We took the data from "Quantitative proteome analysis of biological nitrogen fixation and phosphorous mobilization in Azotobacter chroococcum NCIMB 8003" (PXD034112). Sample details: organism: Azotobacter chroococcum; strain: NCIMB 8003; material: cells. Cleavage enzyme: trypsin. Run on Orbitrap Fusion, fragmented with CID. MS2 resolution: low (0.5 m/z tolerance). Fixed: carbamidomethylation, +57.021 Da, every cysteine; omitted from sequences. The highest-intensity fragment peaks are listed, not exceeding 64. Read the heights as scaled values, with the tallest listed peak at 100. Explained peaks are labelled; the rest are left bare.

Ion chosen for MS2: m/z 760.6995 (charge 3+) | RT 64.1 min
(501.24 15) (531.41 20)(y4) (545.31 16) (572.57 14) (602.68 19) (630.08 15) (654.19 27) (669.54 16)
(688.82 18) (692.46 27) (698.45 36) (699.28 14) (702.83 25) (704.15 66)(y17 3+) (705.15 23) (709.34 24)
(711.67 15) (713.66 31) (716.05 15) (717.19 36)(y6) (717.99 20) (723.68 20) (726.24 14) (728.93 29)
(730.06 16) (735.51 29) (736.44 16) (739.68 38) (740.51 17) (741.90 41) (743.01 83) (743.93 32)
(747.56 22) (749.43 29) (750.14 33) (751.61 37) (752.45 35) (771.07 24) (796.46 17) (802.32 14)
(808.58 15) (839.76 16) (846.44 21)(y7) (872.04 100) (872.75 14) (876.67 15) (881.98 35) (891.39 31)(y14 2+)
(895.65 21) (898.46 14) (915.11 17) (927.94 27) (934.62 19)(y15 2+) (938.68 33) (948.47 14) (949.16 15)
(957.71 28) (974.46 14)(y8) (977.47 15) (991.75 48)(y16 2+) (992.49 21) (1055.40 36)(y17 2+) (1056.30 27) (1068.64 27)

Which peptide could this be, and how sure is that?
AVQNSWHPEAWQEDAGWLR [almost certain]

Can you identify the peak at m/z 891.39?
The peak at m/z 891.39 is assigned to y14 2+, which represents the last 14 residues (WHPEAWQEDAGWLR), charge 2+.

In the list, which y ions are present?
y4, y6, y7, y8, y14, y15, y16 and y17.

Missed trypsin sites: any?
The peptide contains none.